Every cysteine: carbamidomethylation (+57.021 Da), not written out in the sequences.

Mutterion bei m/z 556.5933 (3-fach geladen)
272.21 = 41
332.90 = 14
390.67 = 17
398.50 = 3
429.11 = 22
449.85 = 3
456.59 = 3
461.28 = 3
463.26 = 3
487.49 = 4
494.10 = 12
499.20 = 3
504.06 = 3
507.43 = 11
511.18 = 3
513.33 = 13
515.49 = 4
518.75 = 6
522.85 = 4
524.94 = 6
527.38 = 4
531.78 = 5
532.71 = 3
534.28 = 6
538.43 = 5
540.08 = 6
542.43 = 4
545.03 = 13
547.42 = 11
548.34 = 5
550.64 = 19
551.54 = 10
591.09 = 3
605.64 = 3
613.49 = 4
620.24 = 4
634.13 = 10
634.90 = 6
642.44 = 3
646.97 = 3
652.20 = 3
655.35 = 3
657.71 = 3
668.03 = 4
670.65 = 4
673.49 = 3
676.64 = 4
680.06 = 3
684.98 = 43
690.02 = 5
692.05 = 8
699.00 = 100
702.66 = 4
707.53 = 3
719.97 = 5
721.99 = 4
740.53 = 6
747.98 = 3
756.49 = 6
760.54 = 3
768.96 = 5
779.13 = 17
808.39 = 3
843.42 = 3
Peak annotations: y2 +PR at 272.21; y10^2 at 507.43; y11^3 +R at 390.67; y12^3 +D at 429.11; b6 at 499.20; b7 +R at 655.35; b9 +GM at 843.42; b15^2 at 699.00; b13-H2O^2 at 547.42; b14^2 or y12-H2O^2 at 634.13; p-H2O^3 at 550.64
Candidate: GGGPDDRGMGGGPREPR (confidence 90%)
PTMs: none
Chemical formula: C65H106N26O24S
From protein: Eukaryotic translation initiation factor 4H (EIF4H, A0ABM5EN12)
Organism: Pogona vitticeps
Residues whose order the peaks leave open: G1-D5, G8-M9, G10-E15, P16-R17

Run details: Species: Pogona vitticeps. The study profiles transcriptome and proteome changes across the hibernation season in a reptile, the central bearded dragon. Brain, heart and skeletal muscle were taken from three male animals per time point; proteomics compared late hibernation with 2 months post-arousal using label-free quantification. The proteins underwent trypsin digestion. Which instrument? Orbitrap Fusion Lumos. Fragments were measured at unit resolution, so match them within 0.5 m/z.